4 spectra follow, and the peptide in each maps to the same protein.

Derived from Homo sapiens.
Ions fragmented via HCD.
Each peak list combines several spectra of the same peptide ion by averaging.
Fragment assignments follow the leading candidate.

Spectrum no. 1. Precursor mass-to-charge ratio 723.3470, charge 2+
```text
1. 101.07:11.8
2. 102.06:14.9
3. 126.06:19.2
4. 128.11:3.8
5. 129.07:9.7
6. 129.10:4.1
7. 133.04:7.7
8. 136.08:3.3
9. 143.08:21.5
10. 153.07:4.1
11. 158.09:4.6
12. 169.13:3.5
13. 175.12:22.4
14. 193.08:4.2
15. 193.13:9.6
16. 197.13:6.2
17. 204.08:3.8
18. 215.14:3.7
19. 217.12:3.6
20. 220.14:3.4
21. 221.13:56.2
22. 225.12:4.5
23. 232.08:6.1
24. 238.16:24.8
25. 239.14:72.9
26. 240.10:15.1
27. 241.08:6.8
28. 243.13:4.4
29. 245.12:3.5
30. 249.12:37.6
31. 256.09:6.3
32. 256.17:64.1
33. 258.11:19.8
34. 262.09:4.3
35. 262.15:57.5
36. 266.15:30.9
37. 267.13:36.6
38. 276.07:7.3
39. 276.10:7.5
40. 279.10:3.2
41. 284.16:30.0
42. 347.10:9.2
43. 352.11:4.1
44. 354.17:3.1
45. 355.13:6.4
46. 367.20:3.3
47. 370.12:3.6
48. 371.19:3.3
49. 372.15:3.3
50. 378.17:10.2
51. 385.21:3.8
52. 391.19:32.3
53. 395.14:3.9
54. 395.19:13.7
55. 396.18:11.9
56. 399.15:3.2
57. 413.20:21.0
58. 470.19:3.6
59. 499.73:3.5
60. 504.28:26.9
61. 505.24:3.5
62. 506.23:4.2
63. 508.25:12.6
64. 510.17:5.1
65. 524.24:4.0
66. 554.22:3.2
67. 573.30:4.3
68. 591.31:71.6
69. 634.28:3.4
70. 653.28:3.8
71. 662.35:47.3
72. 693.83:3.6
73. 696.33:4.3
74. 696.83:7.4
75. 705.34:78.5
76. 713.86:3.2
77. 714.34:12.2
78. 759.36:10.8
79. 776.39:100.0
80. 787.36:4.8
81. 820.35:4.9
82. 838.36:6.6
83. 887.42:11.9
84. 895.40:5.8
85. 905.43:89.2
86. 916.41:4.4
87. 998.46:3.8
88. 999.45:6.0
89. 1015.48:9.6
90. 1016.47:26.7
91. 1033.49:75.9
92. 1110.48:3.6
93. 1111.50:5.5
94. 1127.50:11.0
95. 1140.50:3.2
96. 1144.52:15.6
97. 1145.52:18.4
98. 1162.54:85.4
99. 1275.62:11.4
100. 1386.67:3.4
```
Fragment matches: 175.12 -> y1 +R; 262.15 -> y2 +S; 391.19 -> y3 +E; 504.28 -> y4 +L; 591.31 -> y5 +S; 662.35 -> y6 +A; 776.39 -> y7 +N; 905.43 -> y8 +E; 1033.49 -> y9 +Q; 1162.54 -> y10 +E; 1275.62 -> y11 +L; 284.16 -> b2 +[Acetyl]-QL; 413.20 -> b3 +E; 158.09 -> y1-NH3; 245.12 -> y2-NH3; 573.30 -> y5-H2O; 759.36 -> y7-NH3; 887.42 -> y8-H2O; 1015.48 -> y9-H2O; 1016.47 -> y9-NH3; 508.25 -> y9-H2O^2; 1144.52 -> y10-H2O; 1145.52 -> y10-NH3; 266.15 -> b2-H2O; 267.13 -> b2-NH3; 395.19 -> b3-H2O; 396.18 -> b3-NH3; 524.24 -> b4-NH3; 653.28 -> b5-NH3; 838.36 -> b7-NH3; 143.08 -> a1; 256.17 -> a2; 385.21 -> a3; 714.34 -> parent-H2O^2; 215.14 -> int(LE-CO); 225.12 -> int(LE-H2O); 240.10 -> int(EQ-H2O); 243.13 -> int(LE); 258.11 -> int(EQ); 371.19 -> int(LEQ); 372.15 -> int(QEN); 101.07 -> Imm-Q; 102.06 -> Imm-E
Sequence: [Acetyl]-QLEQENASLESR (almost certain, 99%)

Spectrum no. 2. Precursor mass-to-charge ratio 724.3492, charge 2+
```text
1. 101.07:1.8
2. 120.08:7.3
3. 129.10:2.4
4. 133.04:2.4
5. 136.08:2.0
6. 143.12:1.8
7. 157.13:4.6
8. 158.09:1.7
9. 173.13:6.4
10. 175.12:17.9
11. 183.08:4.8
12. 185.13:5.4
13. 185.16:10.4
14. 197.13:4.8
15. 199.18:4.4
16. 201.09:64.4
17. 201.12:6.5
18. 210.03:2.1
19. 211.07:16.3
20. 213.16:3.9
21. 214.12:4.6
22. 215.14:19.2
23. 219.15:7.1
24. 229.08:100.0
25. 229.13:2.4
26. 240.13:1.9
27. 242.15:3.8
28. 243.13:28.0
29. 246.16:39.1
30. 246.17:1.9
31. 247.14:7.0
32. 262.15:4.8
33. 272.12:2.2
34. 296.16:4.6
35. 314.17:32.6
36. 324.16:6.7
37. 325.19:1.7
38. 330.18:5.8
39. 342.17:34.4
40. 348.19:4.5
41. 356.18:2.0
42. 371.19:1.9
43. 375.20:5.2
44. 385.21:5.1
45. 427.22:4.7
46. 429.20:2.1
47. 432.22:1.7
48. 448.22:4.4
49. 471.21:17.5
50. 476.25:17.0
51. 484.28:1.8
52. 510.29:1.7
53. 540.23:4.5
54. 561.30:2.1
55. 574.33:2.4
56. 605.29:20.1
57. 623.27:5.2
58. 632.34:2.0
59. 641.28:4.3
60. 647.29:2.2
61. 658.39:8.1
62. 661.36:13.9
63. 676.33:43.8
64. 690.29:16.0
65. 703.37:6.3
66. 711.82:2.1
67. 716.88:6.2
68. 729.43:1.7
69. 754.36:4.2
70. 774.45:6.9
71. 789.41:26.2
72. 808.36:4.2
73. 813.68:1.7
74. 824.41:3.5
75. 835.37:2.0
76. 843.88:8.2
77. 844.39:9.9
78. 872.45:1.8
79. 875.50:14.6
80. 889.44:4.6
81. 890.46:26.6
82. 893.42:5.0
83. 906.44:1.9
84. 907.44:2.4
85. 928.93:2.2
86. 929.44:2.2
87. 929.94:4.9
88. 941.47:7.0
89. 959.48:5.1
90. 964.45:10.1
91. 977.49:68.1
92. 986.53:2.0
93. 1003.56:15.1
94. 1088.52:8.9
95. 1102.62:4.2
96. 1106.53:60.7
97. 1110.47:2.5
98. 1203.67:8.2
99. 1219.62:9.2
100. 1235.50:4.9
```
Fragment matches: 175.12 -> y1 +R; 246.16 -> y2 +A; 375.20 -> y3 +E; 476.25 -> y4 +T; 605.29 -> y5 +E; 676.33 -> y6 +A; 789.41 -> y7 +L; 890.46 -> y8 +T; 977.49 -> y9 +S; 1106.53 -> y10 +E; 1219.62 -> y11 +L; 229.08 -> b2 +[Acetyl]-DA; 342.17 -> b3 +L; 471.21 -> b4 +E; 158.09 -> y1-NH3; 229.13 -> y2-NH3; 872.45 -> y8-H2O; 959.48 -> y9-H2O; 1088.52 -> y10-H2O; 211.07 -> b2-H2O; 324.16 -> b3-H2O; 540.23 -> b5-H2O; 641.28 -> b6-H2O; 754.36 -> b7-H2O; 201.09 -> a2; 314.17 -> a3; 157.13 -> int(AL-CO); 185.13 -> int(AL); 197.13 -> int(TL-H2O); 215.14 -> int(TL); 243.13 -> int(LE)
Sequence: [Acetyl]-DALESTLAETEAR (almost certain, 99%)

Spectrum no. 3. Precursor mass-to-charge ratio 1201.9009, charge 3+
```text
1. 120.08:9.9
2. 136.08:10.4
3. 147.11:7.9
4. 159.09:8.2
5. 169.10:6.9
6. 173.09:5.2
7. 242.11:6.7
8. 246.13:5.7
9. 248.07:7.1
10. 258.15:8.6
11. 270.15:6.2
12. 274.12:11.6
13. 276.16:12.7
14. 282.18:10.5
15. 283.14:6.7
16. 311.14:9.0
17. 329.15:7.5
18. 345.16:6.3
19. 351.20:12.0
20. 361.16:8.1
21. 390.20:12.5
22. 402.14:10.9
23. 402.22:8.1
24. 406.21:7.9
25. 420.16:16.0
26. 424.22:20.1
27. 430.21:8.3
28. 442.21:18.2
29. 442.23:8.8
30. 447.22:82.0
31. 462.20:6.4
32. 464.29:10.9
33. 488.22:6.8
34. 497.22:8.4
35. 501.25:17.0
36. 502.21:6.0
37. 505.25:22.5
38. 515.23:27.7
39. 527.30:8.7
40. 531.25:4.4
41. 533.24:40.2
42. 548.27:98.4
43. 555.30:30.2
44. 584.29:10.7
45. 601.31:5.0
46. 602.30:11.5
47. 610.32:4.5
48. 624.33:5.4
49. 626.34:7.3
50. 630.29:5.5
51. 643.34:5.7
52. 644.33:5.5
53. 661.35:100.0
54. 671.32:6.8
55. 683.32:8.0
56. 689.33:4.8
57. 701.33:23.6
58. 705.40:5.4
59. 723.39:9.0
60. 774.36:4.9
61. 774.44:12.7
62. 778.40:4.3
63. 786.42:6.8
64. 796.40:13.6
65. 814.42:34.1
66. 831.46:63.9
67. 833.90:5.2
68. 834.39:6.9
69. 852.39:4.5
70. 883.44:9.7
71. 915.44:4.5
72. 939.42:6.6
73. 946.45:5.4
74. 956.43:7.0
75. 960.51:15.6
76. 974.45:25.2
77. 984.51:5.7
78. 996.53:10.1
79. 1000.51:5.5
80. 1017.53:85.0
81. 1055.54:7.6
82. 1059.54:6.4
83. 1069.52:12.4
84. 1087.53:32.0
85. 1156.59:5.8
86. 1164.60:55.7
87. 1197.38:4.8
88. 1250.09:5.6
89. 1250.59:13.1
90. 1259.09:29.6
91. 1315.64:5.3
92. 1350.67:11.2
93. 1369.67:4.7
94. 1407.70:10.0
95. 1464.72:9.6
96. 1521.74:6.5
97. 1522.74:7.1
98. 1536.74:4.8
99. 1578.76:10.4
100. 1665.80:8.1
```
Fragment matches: 147.11 -> y1 +K; 276.16 -> y2 +E; 390.20 -> y3 +N; 447.22 -> y4 +G; 548.27 -> y5 +T; 661.35 -> y6 +L; 774.44 -> y7 +I; 831.46 -> y8 +G; 960.51 -> y9 +E; 1017.53 -> y10 +G; 1164.60 -> y11 +F; 1350.67 -> y12 +W; 1407.70 -> y13 +G; 1464.72 -> y14 +G; 1521.74 -> y15 +G; 1578.76 -> y16 +G; 1665.80 -> y17 +S; 1259.09 -> y26^2; 1315.64 -> y27^2 +L; 173.09 -> b2 +AT; 420.16 -> b4 +SC[Carbamidomethyl]; 533.24 -> b5 +L; 630.29 -> b6 +P; 701.33 -> b7 +A; 814.42 -> b8 +L; 974.45 -> b9 +C[Carbamidomethyl]; 1087.53 -> b10 +L; 1369.67 -> b14; 258.15 -> y2-H2O; 531.25 -> y5-NH3; 643.34 -> y6-H2O; 644.33 -> y6-NH3; 1000.51 -> y10-NH3; 1250.09 -> y26-H2O^2; 1250.59 -> y26-NH3^2; 242.11 -> b3-H2O; 402.14 -> b4-H2O; 515.23 -> b5-H2O; 683.32 -> b7-H2O; 796.40 -> b8-H2O; 1069.52 -> b10-H2O; 505.25 -> a5; 602.30 -> a6; 786.42 -> a8; 946.45 -> a9; 1059.54 -> a10; 169.10 -> int(PA); 246.13 -> int(C[Carbamidomethyl]L-CO); 248.07 -> int(SC[Carbamidomethyl]); 274.12 -> int(C[Carbamidomethyl]L); 282.18 -> int(LPA); 283.14 -> int(PAGG); 345.16 -> int(ALC[Carbamidomethyl]); 361.16 -> int(SC[Carbamidomethyl]L); 430.21 -> int(PAGGF); 442.21 -> int(C[Carbamidomethyl]LPA); 462.20 -> int(TSC[Carbamidomethyl]L); 501.25 -> int(PAGGFA); 555.30 -> int(PALC[Carbamidomethyl]L); 120.08 -> Imm-F; 136.08 -> Imm-Y; 159.09 -> Imm-W; 1522.74 -> y15 13C
Sequence: ATSC[Carbamidomethyl]LPALC[Carbamidomethyl]LPAGGFATSYSGGGGWFGEGILTGNEK (almost certain, 99%)

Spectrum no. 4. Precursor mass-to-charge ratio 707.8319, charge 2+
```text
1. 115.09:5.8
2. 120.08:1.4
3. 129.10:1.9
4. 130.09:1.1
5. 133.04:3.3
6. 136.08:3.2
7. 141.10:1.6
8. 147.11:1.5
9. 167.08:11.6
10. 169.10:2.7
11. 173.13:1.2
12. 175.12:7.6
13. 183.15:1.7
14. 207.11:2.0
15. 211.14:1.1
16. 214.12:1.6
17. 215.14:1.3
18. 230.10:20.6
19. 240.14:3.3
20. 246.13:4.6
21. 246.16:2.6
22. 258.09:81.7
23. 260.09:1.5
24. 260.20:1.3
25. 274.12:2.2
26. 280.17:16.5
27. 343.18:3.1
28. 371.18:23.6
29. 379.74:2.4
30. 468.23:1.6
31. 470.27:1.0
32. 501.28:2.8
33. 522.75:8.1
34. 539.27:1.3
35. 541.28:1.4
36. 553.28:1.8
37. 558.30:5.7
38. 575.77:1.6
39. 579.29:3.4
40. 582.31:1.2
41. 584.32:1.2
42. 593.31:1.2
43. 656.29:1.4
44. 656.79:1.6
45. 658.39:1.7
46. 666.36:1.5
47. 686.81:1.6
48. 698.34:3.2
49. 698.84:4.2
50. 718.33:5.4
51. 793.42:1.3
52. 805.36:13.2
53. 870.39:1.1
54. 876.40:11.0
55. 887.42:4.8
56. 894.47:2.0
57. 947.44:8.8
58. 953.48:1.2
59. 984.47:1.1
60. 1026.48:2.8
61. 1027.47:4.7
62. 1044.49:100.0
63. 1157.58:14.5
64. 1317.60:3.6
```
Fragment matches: 175.12 -> y1 +R; 246.16 -> y2 +A; 501.28 -> y5 +PSA; 558.30 -> y6 +G; 718.33 -> y7 +C[Carbamidomethyl]; 805.36 -> y8 +S; 876.40 -> y9 +A; 947.44 -> y10 +A; 1044.49 -> y11 +P; 522.75 -> y11^2; 1157.58 -> y12 +L; 579.29 -> y12^2; 1317.60 -> y13 +C[Carbamidomethyl]; 258.09 -> b2 +PC[Carbamidomethyl]; 371.18 -> b3 +L; 468.23 -> b4 +P; 539.27 -> b5 +A; 541.28 -> y6-NH3; 1026.48 -> y11-H2O; 1027.47 -> y11-NH3; 230.10 -> a2; 343.18 -> a3; 141.10 -> int(PA-CO); 169.10 -> int(PA); 183.15 -> int(LP-CO); 211.14 -> int(LP); 240.14 -> int(PAA); 246.13 -> int(C[Carbamidomethyl]L-CO); 274.12 -> int(C[Carbamidomethyl]L); 133.04 -> Imm-C(cam)
Sequence: PC[Carbamidomethyl]LPAASC[Carbamidomethyl]GPSAAR (almost certain, 99%)

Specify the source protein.
Keratin, type I cuticular Ha5 (KRT35, Q92764).

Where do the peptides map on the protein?
ATSCLPALCLPAGGFATSYSGGGGWFGEGILTGNEK (63-98), QLEQENASLESR (117-128), DALESTLAETEAR (335-347), PCLPAASCGPSAAR (425-438).

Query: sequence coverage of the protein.
The peptides include 75 of the 455 residues of the protein (16%).